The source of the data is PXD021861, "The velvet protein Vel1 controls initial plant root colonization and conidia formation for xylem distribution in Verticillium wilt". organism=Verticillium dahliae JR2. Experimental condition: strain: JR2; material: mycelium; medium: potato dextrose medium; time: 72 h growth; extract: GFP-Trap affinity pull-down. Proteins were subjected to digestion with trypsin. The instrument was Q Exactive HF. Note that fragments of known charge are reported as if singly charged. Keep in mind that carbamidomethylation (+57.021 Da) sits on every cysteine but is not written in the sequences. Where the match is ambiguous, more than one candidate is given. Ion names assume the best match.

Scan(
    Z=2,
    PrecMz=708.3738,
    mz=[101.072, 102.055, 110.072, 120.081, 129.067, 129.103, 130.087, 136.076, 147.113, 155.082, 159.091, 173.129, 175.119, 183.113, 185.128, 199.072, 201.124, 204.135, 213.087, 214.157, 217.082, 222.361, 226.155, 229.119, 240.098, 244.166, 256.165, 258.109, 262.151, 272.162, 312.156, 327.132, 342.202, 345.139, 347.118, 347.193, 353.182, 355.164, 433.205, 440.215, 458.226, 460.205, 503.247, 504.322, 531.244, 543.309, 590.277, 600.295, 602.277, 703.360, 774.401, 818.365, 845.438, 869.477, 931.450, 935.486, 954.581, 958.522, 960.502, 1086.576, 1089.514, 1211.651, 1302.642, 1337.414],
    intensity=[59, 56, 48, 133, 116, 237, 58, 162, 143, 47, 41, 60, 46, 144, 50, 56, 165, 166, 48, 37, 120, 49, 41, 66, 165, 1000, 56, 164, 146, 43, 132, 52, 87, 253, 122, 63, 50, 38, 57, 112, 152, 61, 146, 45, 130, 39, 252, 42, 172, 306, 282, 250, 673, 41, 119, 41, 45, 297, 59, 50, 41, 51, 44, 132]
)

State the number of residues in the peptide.
Its length is 14 residues.

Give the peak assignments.
y2 (244.166), y9 (845.438), y7 (703.360), y10 (958.522), y8 (774.401), int(SEQ) (345.139), y6 (590.277), y1-18 (129.103), int(EQ-18) (240.098), b2 (201.124), int(EQ) (258.109), b4 (458.226), y5 (503.247), b2-18 (183.113), y1 (147.113), b3-18 (312.156), int(SGSD) (347.118), int(SE) (217.082), b4-18 (440.215), a2 (173.129), Q immonium (101.072), y1-17 (130.087), E immonium (102.055), int(LAA) (256.165), int(SE-18) (199.072), int(SEQ-18) (327.132), y11 (1086.576), int(LA) (185.128), int(DP) (213.087), int(ALS) (272.162), y2-18 (226.155)

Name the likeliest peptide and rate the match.
1. LSEQLAALSGSDPK - 0.99

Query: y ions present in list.
y1, y2, y5, y6, y7, y8, y9, y10 and y11.

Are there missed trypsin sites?
There are none.

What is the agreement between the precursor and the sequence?
The mass error is +1.9 ppm, as the calculated m/z is 708.3725.